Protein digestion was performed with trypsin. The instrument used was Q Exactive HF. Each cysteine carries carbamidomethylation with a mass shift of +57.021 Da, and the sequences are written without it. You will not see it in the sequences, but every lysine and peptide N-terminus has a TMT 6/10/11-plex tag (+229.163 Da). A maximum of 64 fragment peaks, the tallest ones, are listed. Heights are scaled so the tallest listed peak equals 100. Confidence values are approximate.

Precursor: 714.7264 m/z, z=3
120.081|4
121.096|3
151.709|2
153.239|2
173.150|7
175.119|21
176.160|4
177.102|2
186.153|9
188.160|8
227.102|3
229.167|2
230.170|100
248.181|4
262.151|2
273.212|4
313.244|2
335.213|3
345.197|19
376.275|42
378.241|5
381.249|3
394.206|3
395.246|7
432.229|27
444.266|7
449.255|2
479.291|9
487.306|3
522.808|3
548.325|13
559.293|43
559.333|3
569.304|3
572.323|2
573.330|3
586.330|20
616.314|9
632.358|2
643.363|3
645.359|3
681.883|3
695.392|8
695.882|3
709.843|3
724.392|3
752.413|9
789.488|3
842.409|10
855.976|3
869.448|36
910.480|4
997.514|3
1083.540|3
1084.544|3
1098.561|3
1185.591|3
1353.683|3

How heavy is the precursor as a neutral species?
2141.157 Da, which is the difference m/z − 1.00728 multiplied by 3.

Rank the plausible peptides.
SDKPASTSGTGFGDK
Match probability: 0.99

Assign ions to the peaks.
120.081: immonium F, 230.170: cleaved tag, 376.275: y1, 395.246: b3^2, 432.229: b2, 479.291: b5^2, 522.808: b6^2, 548.325: y3, 573.330: b7^2, 645.359: b9^2, 695.392: y4, 695.882: b10^2, 724.392: b11^2, 752.413: y5, 789.488: b3, 855.976: y13^2, 910.480: y7, 997.514: y8, 1098.561: y9, 1185.591: y10, 1353.683: y12

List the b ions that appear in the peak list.
b2, b3, b5, b6, b7, b9, b10 and b11.

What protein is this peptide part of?
Nuclear pore complex protein Nup153 (Nup153, E9Q3G8), residues 699 to 713.